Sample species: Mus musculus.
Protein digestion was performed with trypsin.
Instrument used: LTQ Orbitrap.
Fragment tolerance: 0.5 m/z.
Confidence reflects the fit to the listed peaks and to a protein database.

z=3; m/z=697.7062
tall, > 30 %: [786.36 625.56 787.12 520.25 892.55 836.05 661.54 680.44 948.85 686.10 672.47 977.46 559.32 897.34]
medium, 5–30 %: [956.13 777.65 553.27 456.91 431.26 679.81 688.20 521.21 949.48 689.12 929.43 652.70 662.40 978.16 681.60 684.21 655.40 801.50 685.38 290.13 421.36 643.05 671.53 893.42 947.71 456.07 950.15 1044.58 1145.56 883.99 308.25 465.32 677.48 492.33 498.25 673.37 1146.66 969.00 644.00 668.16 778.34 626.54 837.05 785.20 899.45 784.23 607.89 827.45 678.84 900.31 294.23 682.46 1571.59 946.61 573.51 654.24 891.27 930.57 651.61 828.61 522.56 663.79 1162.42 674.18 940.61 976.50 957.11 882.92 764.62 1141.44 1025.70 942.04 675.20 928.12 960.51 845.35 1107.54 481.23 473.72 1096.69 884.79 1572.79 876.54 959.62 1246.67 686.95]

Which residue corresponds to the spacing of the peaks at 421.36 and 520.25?
A difference of 98.89 is observed; it matches valine (V), residue mass 99.07.

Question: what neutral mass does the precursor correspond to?
The value is 2090.097 Da, the product of (m/z − 1.00728) and 3.

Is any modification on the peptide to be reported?
Yes. On the peptide: a heavy SILAC label on R18.

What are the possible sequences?
HGLLVPNNTTDQELQHIR[Label:13C(6)] 99%

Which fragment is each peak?
m/z 786.36: y13^2
m/z 520.25: b5
m/z 892.55: y15^2
m/z 836.05: y14^2
m/z 948.85: y16^2
m/z 672.47: y5
m/z 977.46: y17^2
m/z 559.32: y4
m/z 956.13: b17^2
m/z 431.26: y3
m/z 521.21: b5 isotope
m/z 929.43: y7
m/z 655.40: y5-17
m/z 801.50: y6
m/z 290.13: b3-18
m/z 421.36: b4
m/z 1044.58: y8
m/z 1145.56: y9
m/z 308.25: b3
m/z 492.33: a5 or y12^3
m/z 673.37: y5 isotope
m/z 1146.66: y9 isotope
m/z 899.45: b16^2
m/z 294.23: y2
m/z 1571.59: y13
m/z 946.61: b9
m/z 930.57: y7 isotope
m/z 1162.42: b11
m/z 845.35: b8
m/z 473.72: b9^2
m/z 1572.79: y13 isotope
m/z 1246.67: y10

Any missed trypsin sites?
The peptide contains none.

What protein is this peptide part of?
Eukaryotic translation initiation factor 6 (Eif6, O55135), residues 68 to 85.